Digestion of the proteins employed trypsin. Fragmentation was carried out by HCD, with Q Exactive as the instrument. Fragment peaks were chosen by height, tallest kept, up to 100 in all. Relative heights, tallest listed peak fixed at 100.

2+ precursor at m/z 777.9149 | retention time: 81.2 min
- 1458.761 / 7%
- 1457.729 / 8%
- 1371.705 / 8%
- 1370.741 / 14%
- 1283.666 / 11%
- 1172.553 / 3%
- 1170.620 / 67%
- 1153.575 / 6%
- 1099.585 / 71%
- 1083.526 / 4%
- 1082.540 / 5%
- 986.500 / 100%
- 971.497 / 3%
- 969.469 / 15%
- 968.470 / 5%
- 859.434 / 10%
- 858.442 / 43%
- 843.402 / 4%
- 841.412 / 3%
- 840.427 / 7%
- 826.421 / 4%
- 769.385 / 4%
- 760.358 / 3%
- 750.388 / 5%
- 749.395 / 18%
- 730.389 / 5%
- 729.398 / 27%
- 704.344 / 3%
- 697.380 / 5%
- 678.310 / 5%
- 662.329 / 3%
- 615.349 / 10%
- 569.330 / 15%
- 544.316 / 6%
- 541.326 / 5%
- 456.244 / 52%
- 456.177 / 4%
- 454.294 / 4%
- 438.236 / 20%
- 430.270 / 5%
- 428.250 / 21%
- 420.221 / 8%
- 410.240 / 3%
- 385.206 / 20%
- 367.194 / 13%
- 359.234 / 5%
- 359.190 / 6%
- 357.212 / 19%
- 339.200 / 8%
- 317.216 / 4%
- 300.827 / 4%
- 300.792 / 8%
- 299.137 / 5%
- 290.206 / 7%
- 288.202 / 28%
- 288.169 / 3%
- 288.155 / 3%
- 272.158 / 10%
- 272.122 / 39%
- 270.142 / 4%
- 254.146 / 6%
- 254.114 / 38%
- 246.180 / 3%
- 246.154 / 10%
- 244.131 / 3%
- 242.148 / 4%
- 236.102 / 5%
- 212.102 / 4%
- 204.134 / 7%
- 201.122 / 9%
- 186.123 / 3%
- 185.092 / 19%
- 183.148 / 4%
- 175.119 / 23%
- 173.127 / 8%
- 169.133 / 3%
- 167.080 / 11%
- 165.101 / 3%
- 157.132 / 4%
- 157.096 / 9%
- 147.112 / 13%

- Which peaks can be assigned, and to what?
    175.119 y1 +R
  246.154 y2 +A
  359.234 y3 +L
  430.270 y4 +A
  544.316 y5 +N
  615.349 y6 +A
  729.398 y7 +N
  858.442 y8 +E
  986.500 y9 +Q
  1099.585 y10 +I
  1170.620 y11 +A
  1370.741 y13 +SL
  185.092 b2 +PS
  272.122 b3 +S
  385.206 b4 +L
  456.244 b5 +A
  569.330 b6 +I
  697.380 b7 +Q
  826.421 b8 +E
  840.427 y8-H2O
  841.412 y8-NH3
  969.469 y9-NH3
  1082.540 y10-NH3
  1153.575 y11-NH3
  167.080 b2-H2O
  254.114 b3-H2O
  367.194 b4-H2O
  438.236 b5-H2O
  157.096 a2
  244.131 a3
  357.212 a4
  428.250 a5
  173.127 internal SL-CO
  201.122 internal SL
  242.148 internal IQ
  270.142 internal SSL-H2O
  272.158 internal SLA
  288.155 internal SSL
  359.190 internal SSLA

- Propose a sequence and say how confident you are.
  PSSLAIQENANALAR
Conf.: confident

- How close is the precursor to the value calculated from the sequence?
  Expected m/z 777.9154; deviation -0.6 ppm.

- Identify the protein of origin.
  Fructose-bisphosphate aldolase B (Aldob, P00884), residues 159 to 173.